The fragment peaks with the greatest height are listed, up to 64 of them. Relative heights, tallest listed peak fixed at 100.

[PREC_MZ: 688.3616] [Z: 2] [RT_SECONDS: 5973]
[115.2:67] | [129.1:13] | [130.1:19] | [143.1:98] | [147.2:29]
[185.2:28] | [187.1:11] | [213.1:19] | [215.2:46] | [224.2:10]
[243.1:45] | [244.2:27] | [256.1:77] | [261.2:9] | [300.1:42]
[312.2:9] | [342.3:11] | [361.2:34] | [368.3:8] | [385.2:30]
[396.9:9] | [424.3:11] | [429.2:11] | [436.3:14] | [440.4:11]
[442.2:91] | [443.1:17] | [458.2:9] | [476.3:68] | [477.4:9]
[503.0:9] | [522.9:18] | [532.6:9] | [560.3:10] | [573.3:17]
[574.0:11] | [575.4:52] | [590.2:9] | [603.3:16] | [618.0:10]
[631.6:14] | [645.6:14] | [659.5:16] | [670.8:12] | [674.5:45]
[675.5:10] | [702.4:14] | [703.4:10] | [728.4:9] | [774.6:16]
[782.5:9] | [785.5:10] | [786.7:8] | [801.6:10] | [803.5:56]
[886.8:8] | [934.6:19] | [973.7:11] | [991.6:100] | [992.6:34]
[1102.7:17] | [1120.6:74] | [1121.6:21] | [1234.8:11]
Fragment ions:
y1+: 147.2
y3+: 361.2
y4+: 476.3
y5+: 575.4
y6+: 674.5
y7+: 803.5
y8+: 934.6
y9+: 991.6
y10+: 1120.6
b1+: 143.1
b2+: 256.1
b3+: 385.2
b4+: 442.2
b5+: 573.3
b6+: 702.4
y1-H2O+: 129.1
y1-NH3+: 130.1
y7-H2O+: 785.5
b4-H2O+: 424.3
a1+: 115.2
b4+ iso1: 443.1
y4+ iso1: 477.4
y6+ iso1: 675.5
y9+ iso1: 992.6
y10+ iso1: 1121.6
Candidate: [Carbamyl]-VIEGMEVVDTIK, 90%
Modifications: carbamylation on the N-terminus; Monoisotopic mass: 1374.7065 Da; Precursor error: +1.6 ppm; Explained intensity: 64%; Protein: Peptidyl-prolyl cis-trans isomerase (ppiB, A0A1S1P3R2); Residues: 123-134; Protein's organism: Methylorubrum extorquens; Residues whose order the peaks leave open: T10-I11

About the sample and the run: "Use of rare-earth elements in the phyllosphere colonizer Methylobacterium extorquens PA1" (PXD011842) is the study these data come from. This sample is of Methylorubrum extorquens PA1 origin. Enzymatic digestion was performed using trypsin. The fragmentation method was HCD, and the measurements were made on Orbitrap Fusion. MS2 resolution: low (0.5 m/z tolerance).